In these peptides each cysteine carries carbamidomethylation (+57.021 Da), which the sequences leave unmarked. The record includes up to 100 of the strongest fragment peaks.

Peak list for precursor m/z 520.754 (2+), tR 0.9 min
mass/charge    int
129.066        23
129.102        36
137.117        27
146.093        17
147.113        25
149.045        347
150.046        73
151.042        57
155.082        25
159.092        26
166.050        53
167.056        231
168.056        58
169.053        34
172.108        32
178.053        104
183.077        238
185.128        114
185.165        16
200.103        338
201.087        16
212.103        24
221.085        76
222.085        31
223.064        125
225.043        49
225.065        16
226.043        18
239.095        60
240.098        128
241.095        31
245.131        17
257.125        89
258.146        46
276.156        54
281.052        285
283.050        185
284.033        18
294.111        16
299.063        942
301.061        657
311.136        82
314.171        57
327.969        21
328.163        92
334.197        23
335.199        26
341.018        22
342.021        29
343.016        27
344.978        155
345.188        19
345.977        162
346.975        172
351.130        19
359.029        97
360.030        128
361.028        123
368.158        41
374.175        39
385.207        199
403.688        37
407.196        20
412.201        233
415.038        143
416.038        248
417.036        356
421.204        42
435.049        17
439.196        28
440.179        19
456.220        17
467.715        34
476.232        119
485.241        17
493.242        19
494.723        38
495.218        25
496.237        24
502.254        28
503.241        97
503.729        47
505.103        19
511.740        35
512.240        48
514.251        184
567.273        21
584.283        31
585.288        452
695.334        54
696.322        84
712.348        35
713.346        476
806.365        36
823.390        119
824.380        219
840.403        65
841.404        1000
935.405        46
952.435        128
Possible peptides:
  AQQQAEAER[Label:13C(6)15N(4)], probability 0.99
Elemental formula: C34[13C]6H67N11[15N]4O17
Calculated monoisotopic mass: 1039.4922 Da
Explained intensity: 41%
Bonds covered: 8 of 8
Source protein: Plectin (PLEC, Q15149)
Position in protein: 1751-1759
Measured neutral mass: 1039.493 Da
Fragment matches: a(2) = 172.108, b(2)-NH3 = 183.077, y(1) = 185.128, b(2) = 200.103, internal-AE = 201.087, internal-QQ = 257.125, b(3)-NH3 = 311.136, y(2) = 314.171, b(3) = 328.163, y(3) = 385.207, y(7)-H2O^2+ = 412.201, y(7)^2+ = 421.204, b(4)-NH3 = 439.196, b(4) = 456.220, y(8)-H2O^2+ = 476.232, y(8)^2+ = 485.241, y(4)-H2O = 496.237, precursor-NH3^2+ = 512.240, y(4) = 514.251, y(5)-H2O = 567.273, y(5) = 585.288, y(6)-H2O = 695.334, y(6)-NH3 = 696.322, y(6) = 713.346, y(7)-H2O = 823.390, y(7)-NH3 = 824.380, y(7) = 841.404, y(8)-NH3 = 952.435

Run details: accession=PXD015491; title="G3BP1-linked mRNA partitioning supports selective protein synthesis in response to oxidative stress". Sample organism: Homo sapiens. Conditions of this sample: strain: PC-3; material: cells; extract: streptavidin pull-down of APEX-biotinylated proteins; silac mix: light empty-vector APEX control and heavy APEX-G3BP1. Enzyme: trypsin. Acquisition details: instrument Orbitrap Fusion Lumos, fragmentation HCD.